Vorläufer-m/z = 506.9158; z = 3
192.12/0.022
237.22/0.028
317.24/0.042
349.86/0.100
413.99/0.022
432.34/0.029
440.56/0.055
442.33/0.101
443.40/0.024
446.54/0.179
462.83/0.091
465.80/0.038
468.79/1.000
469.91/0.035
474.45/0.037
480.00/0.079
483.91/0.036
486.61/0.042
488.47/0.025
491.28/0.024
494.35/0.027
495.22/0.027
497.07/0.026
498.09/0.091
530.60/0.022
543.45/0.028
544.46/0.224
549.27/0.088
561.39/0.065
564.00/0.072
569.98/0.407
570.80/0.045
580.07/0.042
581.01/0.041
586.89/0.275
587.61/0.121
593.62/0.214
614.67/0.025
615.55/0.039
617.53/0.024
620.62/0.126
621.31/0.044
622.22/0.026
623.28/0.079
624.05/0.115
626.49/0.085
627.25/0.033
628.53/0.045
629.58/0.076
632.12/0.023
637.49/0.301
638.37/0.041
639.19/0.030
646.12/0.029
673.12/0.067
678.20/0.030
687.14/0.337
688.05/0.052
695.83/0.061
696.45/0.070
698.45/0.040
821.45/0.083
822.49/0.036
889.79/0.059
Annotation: 432.34 (y3), 561.39 (y4), 698.45 (y5), 349.86 (y5++), 468.79 (y11+++), 821.45 (b7), 544.46 (b9++), 637.49 (b10++), 687.14 (b11++), 822.49 (b7 M+1)
Suggested sequence: DLRYSGEHEWVK
Confidence: almost certain
Precursor mass error: -0.5 ppm; Share of listed intensity explained: 38%; Cleavages seen: 6 of 11; Protein's organism: Bacillus subtilis; Residues the ladder does not order: L2-E7

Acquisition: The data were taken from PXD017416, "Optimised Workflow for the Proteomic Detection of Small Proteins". The sample was taken from Bacillus subtilis subsp. subtilis str. 168. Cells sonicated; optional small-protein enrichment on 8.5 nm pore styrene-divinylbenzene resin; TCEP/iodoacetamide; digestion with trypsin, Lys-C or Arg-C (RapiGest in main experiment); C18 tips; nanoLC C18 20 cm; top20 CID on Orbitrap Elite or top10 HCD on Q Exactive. Conditions of this sample: strain: 168 trp+; material: cells (intracellular proteins); extract: Lys-C digest; method: LTQ Orbitrap Elite, CID. The digest was prepared with trypsin. Fragmentation used: CID. Expect fragment mass errors of up to 0.5 m/z.